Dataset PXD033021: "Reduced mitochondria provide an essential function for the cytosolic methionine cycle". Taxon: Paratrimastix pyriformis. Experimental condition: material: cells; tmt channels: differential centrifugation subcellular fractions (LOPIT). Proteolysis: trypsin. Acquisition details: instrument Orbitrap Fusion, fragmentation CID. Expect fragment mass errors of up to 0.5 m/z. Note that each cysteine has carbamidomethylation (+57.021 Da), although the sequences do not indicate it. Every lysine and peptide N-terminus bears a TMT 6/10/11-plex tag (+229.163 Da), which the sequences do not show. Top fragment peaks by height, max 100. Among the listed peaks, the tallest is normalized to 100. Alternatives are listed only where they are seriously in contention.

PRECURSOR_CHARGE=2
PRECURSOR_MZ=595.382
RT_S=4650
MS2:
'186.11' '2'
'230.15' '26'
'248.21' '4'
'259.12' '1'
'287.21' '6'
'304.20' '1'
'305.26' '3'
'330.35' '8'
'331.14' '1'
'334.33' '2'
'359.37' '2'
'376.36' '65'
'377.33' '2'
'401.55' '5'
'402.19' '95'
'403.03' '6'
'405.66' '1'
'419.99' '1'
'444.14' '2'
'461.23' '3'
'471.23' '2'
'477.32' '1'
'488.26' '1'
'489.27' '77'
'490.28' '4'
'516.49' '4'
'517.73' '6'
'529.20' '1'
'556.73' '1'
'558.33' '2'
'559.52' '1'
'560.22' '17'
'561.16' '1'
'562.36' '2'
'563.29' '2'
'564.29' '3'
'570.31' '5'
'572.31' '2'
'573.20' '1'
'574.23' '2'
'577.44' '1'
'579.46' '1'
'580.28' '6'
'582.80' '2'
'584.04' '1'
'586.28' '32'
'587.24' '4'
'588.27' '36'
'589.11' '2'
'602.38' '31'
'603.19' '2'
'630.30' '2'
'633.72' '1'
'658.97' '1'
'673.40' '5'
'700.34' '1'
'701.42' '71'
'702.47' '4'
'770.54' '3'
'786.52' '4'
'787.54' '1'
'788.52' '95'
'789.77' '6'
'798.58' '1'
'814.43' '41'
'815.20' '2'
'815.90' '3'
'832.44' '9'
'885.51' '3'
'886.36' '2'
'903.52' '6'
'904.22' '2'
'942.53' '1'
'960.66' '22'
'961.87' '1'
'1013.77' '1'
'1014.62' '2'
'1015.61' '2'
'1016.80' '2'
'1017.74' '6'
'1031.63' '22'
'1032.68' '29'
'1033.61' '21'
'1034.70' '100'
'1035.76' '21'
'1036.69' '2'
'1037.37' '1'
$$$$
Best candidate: GDSVIIK
Est. probability: 98%
PTMs: only the fixed ones; Matched intensity: 61%; Bonds covered: 4 of 6; Source protein: Cell division control protein 48 E (PAPYR_6990, A0ABQ8UE22); Location: 123-129; Organism: Paratrimastix pyriformis; Precursor neutral mass: 1188.749 Da; Residues the ladder does not order: S3-V4
Explained peaks: 287.21 is b1; 376.36 is y1; 377.33 is y1 isotope; 402.19 is b2; 403.03 is b2 isotope; 461.23 is a3; 489.27 is b3 or y2; 560.22 is a4; 570.31 is b4-H2O; 586.28 is precursor-H2O++; 588.27 is b4; 589.11 is b4 isotope; 602.38 is y3; 603.19 is y3 isotope; 673.40 is a5; 701.42 is y4 or b5; 770.54 is y5-H2O; 786.52 is a6; 788.52 is y5; 814.43 is b6; 885.51 is y6-H2O; 886.36 is y6-H2O isotope; 903.52 is y6